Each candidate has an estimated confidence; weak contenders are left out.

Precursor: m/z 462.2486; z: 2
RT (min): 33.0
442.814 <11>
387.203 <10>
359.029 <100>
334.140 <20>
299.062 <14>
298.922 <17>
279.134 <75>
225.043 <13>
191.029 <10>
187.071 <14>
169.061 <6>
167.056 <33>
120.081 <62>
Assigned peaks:
279.134,y2 +PY
187.071,b2 +EG
334.140,b3 +F
169.061,b2-H2O
120.081,imm F
Interpretation: EGFVVLPY, low, 60% / anything else, low, 40%
Measured neutral mass: 922.483 Da

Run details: Peptides were generated by digestion with trypsin. The mass spectrometer was Q Exactive.